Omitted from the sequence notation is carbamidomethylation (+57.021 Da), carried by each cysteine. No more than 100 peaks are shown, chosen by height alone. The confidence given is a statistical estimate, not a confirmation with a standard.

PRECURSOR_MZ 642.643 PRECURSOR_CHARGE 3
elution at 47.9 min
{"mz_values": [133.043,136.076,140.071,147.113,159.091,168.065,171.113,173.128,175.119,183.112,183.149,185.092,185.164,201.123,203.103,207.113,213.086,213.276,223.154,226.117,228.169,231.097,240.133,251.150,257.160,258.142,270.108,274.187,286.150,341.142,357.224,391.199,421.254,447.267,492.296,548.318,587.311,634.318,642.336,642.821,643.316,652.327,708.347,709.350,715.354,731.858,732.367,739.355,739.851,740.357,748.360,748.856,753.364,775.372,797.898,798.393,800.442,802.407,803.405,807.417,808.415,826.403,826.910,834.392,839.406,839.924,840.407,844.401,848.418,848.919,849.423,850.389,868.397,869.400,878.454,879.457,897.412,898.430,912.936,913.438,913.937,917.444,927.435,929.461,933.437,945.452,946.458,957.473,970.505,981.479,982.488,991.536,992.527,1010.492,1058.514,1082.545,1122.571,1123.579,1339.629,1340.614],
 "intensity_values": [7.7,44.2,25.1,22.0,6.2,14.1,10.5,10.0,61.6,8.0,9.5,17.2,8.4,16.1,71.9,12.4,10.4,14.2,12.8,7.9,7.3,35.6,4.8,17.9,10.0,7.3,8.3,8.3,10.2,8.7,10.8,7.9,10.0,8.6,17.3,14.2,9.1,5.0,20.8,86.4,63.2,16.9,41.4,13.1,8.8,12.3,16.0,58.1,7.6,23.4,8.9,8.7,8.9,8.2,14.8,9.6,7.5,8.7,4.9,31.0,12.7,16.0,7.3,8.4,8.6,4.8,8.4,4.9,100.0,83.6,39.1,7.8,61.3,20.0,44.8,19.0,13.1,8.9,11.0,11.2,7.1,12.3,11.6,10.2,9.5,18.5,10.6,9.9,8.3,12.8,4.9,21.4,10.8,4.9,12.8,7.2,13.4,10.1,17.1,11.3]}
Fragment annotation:
- y_14²⁺, 848.418
- y_14²⁺ isotope, 848.919
- a_2, 203.103
- y_1, 175.119
- y_7, 868.397
- y_6, 739.355
- y_14²⁺ 2nd isotope, 849.423
- b_2, 231.097
- y_6 isotope, 740.357
- y_7 isotope, 869.400
- b_8, 945.452
- y_4, 492.296
- y_11, 1339.629
- y_5, 652.327
- internal TV, 201.123
- b_7-H2O, 826.403
- y_13²⁺, 797.898
- y_8, 981.479
- b_9, 1058.514
- b_8-H2O, 927.435
- y_15²⁺ isotope, 913.438
- y_15²⁺, 912.936
- internal TVR, 357.224
- b_8 isotope, 946.458
- b_2-H2O, 213.086
- y_3, 421.254
- internal TV-CO, 173.128
- y_2-NH3, 257.160
- y_13²⁺ isotope, 798.393
- b_5, 587.311
- y_12²⁺, 748.360
- y_12²⁺ isotope, 748.856
- y_14-H2O²⁺, 839.406
- y_2, 274.187
- internal TV-H2O, 183.112
- y_7-H2O, 850.389
- Imm-C(cam), 133.043
- y_9, 1082.545
- y_15²⁺ 2nd isotope, 913.937
- b_7, 844.401
- y_8 isotope, 982.488
Rank 1: TETVRPCTIESCAFVR, secure, 99%
Calculated mass: 1924.9135 Da
Bonds covered: 14 of 15
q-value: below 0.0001
Source protein: carnitine O-palmitoyltransferase (DPMN_049566, A0A9D4CFY1)
Protein positions: 448-463
Species: Dreissena polymorpha
Neutral mass: 1924.907 Da

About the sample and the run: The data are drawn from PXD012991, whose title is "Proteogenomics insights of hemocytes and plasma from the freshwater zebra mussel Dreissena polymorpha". Species of origin: Dreissena polymorpha. Enzyme used for proteolysis: trypsin. Instrument used: Q Exactive.